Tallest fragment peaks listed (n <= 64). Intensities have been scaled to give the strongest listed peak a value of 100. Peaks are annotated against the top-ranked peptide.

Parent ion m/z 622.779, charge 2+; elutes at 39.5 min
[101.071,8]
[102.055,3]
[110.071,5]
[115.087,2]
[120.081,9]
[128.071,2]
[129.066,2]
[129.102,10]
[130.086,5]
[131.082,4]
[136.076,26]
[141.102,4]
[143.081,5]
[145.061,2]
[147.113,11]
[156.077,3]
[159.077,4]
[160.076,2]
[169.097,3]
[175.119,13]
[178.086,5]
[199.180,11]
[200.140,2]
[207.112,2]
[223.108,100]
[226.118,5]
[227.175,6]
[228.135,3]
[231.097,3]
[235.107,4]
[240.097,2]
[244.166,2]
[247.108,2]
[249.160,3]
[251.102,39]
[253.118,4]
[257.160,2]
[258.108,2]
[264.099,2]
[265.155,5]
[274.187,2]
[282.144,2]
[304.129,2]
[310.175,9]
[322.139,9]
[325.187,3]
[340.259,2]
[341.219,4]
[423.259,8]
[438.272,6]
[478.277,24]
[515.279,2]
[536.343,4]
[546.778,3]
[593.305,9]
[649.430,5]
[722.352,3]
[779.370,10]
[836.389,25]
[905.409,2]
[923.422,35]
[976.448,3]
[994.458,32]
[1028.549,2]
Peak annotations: y1 +R 175.119, y2 +V 274.187, y4 +GF 478.277, y5 +D 593.305, y6 +E 722.352, y7 +G 779.370, y8 +G 836.389, y9 +S 923.422, y10 +A 994.458, b2 +SY 251.102, b3 +A 322.139, y2-NH3 257.160, y9-H2O 905.409, y10-H2O 976.448, b3-H2O 304.129, a2 223.108, internal AS-CO 131.082, internal SG 145.061, internal AS 159.077, internal YA-CO 207.112, internal YA 235.107, immonium E 102.055, immonium F 120.081, immonium Y 136.076
Plausible peptides:
* SYASGGEDGFVR [99%]
Modifications: none | Calculated monoisotopic mass: 1243.5469 Da | Matched intensity: 69% | Cleavages seen: 9 of 11 | Protein's organism: Drosophila melanogaster | Precursor neutral mass: 1243.543 Da | Order not fixed by the main ion series: S1-Y2, G9-F10

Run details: Material from Drosophila melanogaster was analysed. The sample was digested using trypsin. Note that the data were acquired on Q Exactive with HCD fragmentation.